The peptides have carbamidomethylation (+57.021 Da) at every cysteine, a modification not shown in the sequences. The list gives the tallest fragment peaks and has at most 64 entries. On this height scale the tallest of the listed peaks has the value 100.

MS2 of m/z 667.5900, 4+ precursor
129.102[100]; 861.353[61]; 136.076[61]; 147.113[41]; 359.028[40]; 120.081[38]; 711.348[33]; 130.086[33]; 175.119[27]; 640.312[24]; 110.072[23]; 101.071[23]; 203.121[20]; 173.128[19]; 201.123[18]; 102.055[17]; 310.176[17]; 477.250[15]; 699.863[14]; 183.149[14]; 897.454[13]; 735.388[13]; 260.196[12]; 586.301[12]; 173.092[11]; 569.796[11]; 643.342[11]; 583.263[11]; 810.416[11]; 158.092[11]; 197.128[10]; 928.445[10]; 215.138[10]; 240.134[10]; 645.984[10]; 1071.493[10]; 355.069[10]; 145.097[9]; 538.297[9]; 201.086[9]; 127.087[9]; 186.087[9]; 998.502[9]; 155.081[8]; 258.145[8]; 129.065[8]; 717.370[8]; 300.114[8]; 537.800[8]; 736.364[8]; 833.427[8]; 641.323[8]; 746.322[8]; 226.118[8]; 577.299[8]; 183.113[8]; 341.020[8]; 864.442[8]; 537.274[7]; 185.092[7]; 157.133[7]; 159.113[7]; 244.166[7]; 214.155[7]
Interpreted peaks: y1 = 147.113, y2 = 260.196, y4 = 477.250, y5 = 640.312, y6 = 711.348, y7 = 810.416, y8 = 897.454, y9 = 998.502, b10^2 = 586.301, b12^2 = 699.863, b13^2 = 735.388, y1-18 = 129.102, y1-17 = 130.086, b10-18^2 = 577.299, a1 = 102.055, int SVA-18 = 240.134, int SVA = 258.145, Y immonium = 136.076
Matches:
1. ERDKVLTAEELNAAQ[Deamidated]TSVAYGCIK: 0.50
2. ERDKVLTAEELNAAQTSVAYGCIK as its M+1 isotope: 0.40
From protein: Arginine--tRNA ligase, cytoplasmic (RARS1, P54136)
Residues: 481-504
Species: Homo sapiens

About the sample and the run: Sampled organism(s): Homo sapiens. Proteolysis: trypsin. Fragmentation type: HCD.